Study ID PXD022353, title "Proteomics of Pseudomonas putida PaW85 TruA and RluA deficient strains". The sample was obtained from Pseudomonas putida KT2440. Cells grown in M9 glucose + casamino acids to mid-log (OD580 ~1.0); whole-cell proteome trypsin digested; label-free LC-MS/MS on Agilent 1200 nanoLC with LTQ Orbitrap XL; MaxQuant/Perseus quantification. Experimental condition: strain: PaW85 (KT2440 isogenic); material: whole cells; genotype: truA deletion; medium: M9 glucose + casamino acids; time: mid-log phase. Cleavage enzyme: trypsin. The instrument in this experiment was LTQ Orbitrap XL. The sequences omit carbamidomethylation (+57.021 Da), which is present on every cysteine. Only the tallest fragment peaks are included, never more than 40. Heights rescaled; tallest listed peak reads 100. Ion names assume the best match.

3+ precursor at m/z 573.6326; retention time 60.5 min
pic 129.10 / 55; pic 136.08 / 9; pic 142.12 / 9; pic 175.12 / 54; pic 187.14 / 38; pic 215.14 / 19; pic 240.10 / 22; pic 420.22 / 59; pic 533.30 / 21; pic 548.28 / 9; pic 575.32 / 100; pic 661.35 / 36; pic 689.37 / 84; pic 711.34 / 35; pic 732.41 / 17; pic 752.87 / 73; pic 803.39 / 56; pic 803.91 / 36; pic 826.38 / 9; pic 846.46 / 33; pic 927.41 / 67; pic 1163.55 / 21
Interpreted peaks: y_1+ = 175.12, y_5+ = 548.28, y_6+ = 711.34, y_7+ = 826.38, y_8+ = 927.41, y_10+ = 1163.55, y_14++ = 752.87, y_15++ = 803.39, b_2+ = 215.14, a_2+ = 187.14, imm(Y) = 136.08
Call: LTGGKVHVTDYTNASR (99%)
Molecular formula: C73H119N23O25
Precursor mass error: +0.7 ppm
Taxon: Pseudomonas putida
Residues whose order the peaks leave open: G3-V6, H7-V8, T12-S15